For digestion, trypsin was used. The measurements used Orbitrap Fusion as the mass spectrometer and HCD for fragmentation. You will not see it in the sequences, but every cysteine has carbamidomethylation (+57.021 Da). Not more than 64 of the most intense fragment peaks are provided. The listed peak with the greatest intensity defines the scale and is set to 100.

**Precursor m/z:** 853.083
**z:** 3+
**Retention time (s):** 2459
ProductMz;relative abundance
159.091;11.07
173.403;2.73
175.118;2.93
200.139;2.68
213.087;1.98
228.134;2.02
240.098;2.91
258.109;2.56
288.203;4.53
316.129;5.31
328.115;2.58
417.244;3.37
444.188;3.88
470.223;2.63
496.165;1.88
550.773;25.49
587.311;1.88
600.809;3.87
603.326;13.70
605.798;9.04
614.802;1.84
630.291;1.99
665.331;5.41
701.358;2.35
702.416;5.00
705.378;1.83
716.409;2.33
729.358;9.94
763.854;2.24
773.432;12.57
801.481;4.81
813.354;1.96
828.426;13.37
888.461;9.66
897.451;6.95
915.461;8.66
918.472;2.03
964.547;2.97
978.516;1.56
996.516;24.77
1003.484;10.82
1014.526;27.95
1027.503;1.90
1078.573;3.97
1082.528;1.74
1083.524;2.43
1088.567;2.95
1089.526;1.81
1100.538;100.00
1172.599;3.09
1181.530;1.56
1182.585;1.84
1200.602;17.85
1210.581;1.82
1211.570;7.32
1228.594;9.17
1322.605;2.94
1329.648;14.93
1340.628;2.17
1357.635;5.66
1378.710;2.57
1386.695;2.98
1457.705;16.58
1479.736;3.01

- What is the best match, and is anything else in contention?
  YLTDHVVSVWEQPDDGIWEIR
Estimated confidence: 99%

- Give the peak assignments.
  1100.538,y9
1014.526,b9
550.773,y9 2+
996.516,b9-H2O
1200.602,b10
1457.705,b12
1329.648,b11
603.326,y4
828.426,b7
773.432,y6
159.091,Imm-W
1003.484,y8
729.358,b6
888.461,y7
1228.594,y10
605.798,y10-H2O 2+
915.461,b8
1211.570,y10-NH3
897.451,b8-H2O
1357.635,y11
665.331,b11 2+
316.129,internal WE
288.203,y2
444.188,internal WEQ
600.809,b10 2+
417.244,y3
175.118,y1
240.098,internal EQ-H2O
328.115,internal PDD
258.109,internal EQ
701.358,a6
716.409,y5
763.854,y12-NH3 2+
630.291,b5
213.087,internal PD
614.802,y10 2+
1182.585,b10-H2O
1210.581,y10-H2O
1082.528,y9-H2O

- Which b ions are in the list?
  b5, b6, b7, b8, b9, b10, b11 and b12.

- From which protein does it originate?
  Trehalase (FEAC_05640, A0A0D8FX71), residues 372 to 392.